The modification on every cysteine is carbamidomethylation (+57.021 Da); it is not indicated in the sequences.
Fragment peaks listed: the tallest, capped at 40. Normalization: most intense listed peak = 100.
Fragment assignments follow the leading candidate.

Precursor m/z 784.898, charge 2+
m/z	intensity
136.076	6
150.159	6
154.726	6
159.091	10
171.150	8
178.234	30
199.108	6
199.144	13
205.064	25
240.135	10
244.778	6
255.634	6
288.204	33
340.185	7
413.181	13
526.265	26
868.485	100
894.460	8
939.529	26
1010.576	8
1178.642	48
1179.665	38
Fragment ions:
y2 288.204
y8 868.485
y9 939.529
y10 1010.576
y12 1178.642
b2 205.064
internal PAA 240.135
imm(W) 159.091
Likeliest peptide: GM[Oxidation]WPAAAPLSPADIR
Confidence: high
PTMs: oxidation on M2 | Intensity explained: 59% | Source protein: Nicastrin (LOC113492661, A0A7E5VCS3) | Protein's organism: Trichoplusia ni | Order taken from the database: G1-M2, P4-A5, P8-D13, I14-R15

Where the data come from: Species in the dataset: Spodoptera frugiperda and Trichoplusia ni. Sample details: strain: High Five; material: cells; extract: tryptic peptides, high pH reversed-phase prefractionated; method: MaxQuant Andromeda peak list, HCD FTMS. Enzymatic digestion was performed using trypsin. Processing: isotope clusters collapsed and converted to charge 1; other peaks left as measured.